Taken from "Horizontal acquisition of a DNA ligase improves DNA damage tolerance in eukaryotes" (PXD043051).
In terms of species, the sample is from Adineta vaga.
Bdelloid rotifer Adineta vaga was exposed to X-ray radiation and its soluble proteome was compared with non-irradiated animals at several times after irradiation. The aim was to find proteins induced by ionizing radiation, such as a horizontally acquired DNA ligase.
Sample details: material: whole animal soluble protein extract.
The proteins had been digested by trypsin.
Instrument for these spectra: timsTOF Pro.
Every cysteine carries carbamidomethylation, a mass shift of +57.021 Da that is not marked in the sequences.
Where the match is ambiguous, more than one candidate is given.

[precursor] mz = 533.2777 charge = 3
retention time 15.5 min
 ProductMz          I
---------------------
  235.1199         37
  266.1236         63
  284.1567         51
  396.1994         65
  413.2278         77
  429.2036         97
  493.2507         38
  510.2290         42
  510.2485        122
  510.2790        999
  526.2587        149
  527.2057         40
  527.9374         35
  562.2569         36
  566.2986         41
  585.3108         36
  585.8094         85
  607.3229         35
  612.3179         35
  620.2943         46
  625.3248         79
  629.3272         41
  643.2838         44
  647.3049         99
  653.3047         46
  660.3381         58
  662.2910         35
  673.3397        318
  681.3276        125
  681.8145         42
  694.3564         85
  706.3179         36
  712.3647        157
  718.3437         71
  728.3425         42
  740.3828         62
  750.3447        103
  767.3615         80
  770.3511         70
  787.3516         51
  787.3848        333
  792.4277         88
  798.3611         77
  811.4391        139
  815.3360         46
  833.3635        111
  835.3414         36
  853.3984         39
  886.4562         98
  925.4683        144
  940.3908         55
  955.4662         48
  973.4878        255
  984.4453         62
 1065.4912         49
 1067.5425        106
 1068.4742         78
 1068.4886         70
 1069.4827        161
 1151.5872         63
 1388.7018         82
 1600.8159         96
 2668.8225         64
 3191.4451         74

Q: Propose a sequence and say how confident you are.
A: ANDKPVSVNYPHTR
Assignment confidence: 99%
Lower-ranked matches: none

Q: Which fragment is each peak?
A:
- 510.2790: y4
- 787.3848: y6
- 673.3397: y5
- 973.4878: y8
- 712.3647: b7
- 526.2587: b5
- 925.4683: b9
- 811.4391: b8
- 886.4562: y7
- 429.2036: b4
- 694.3564: b7-H2O
- 625.3248: b6
- 413.2278: y3
- 770.3511: y6-NH3
- 396.1994: y3-NH3
- 1151.5872: y10-H2O
- 660.3381: int(PVSVNY)
- 955.4662: y8-H2O
- 653.3047: b12-NH3^2
- 493.2507: y4-NH3
- 235.1199: int(PH)
- 585.3108: y10^2
- 607.3229: b6-H2O

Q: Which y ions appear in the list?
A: y3, y4, y5, y6, y7, y8 and y10.

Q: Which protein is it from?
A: V-SNARE coiled-coil homology domain-containing protein (EDS130_LOCUS10588, A0A814AVR3, Adineta ricciae), residues 265 to 278 (not unique: other genes encoding it, 10).